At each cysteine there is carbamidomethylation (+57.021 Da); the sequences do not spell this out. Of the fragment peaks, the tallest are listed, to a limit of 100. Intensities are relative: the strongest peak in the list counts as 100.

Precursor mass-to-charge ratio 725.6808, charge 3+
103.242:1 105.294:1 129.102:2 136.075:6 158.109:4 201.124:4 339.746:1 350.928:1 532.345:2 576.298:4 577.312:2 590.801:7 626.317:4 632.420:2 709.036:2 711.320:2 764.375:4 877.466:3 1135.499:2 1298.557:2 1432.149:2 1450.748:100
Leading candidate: DTCYSPKPSVYLSTPSSASK
ID confidence: low, 60%
Next best: none of these (low, 40%)
Observed mass: 2174.021 Da
Fragment annotation: {"576.298": "y6", "764.375": "y8", "877.466": "y9", "1135.499": "b10", "1298.557": "b11", "129.102": "y1-H2O", "136.075": "imm. Y"}

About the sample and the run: Sample: Homo sapiens. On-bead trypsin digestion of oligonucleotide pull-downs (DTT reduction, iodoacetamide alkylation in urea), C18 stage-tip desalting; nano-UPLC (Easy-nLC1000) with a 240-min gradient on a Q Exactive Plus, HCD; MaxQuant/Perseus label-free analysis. Sample conditions: strain: HEK293; material: nuclear extract; extract: biotinylated RNA oligonucleotide pull-down. Protease for the digest: trypsin. Processing: isotope clusters collapsed and converted to charge 1; other peaks left as measured.